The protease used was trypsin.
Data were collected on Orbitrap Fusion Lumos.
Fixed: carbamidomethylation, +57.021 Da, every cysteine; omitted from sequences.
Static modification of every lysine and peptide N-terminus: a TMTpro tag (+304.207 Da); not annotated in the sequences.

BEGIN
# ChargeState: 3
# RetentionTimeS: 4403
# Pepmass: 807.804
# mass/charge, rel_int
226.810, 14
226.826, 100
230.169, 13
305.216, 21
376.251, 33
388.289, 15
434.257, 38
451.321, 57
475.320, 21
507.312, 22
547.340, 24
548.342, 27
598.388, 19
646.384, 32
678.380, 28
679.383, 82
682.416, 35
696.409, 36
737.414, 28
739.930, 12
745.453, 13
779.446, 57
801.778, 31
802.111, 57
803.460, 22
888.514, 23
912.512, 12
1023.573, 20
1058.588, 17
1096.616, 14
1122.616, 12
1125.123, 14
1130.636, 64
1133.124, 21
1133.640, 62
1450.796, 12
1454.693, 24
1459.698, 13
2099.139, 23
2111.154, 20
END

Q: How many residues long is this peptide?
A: Its length is 14 residues.

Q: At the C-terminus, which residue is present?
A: The residue is lysine (K).

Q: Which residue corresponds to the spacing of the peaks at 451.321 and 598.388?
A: The gap equals 147.067 and corresponds to phenylalanine (F), which has a residue mass of 147.068.

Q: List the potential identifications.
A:
* AVGNPSLDKDAFFK: almost certain

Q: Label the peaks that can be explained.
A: 451.321 -> y1, 682.416 -> y6(2+), 376.251 -> b1, 646.384 -> b4, 888.514 -> y10(2+), 803.460 -> b10(2+), 305.216 -> whole tag, 475.320 -> b2, 1023.573 -> y13(2+), 598.388 -> y2, 1058.588 -> b8, 745.453 -> y3, 912.512 -> b12(2+), 739.930 -> y7(2+)

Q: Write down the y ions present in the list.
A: y1, y2, y3, y6, y7, y10 and y13.

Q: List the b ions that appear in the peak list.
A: b1, b2, b4, b8, b10 and b12.

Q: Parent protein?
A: Basal-body rod modification protein FlgD (flgD, Q6MHY7), residues 62 to 75.